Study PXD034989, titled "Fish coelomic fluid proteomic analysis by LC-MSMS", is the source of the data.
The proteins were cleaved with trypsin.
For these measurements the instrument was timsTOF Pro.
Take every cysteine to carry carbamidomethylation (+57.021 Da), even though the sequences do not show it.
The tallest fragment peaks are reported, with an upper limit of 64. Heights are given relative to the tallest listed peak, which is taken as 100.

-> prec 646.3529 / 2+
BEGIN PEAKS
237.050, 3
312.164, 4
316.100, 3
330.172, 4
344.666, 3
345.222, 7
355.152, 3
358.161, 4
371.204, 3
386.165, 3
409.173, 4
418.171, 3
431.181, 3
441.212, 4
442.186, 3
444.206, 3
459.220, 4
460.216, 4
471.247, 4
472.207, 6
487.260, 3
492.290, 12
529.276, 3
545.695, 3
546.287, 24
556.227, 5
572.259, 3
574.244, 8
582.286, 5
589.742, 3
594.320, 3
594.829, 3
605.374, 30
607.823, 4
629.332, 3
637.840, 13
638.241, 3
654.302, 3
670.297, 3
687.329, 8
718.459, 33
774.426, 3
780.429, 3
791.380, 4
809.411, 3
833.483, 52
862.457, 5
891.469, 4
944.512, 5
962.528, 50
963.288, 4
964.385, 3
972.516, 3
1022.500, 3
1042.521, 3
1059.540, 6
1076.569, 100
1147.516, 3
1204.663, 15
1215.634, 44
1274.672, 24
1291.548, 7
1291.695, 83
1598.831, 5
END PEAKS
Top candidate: SKNEDLLFAVR 0.99
Molecular formula: C57H94N16O18
Mass error: -1.5 ppm
Matched intensity: 67%
Cleavages seen: 8 of 10
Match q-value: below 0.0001
Protein match: Cerebellin 9 (cbln9, A0A6P6JM50)
Residues: 54-64
Observed mass: 1290.691 Da
Order not fixed by the main ion series: A9-R11
Annotation: 345.222 -> y(3) +AVR, 492.290 -> y(4) +F, 605.374 -> y(5) +L, 718.459 -> y(6) +L, 833.483 -> y(7) +D, 962.528 -> y(8) +E, 1076.569 -> y(9) +N, 1204.663 -> y(10) +K, 330.172 -> b(3) +SKN, 459.220 -> b(4) +E, 574.244 -> b(5) +D, 687.329 -> b(6) +L, 944.512 -> y(8)-H2O, 1059.540 -> y(9)-NH3, 594.320 -> y(10)-NH3 2+, 312.164 -> b(3)-H2O, 441.212 -> b(4)-H2O, 442.186 -> b(4)-NH3, 670.297 -> b(6)-NH3, 637.840 -> prec-NH3 2+, 1291.695 -> prec, 358.161 -> internal-EDL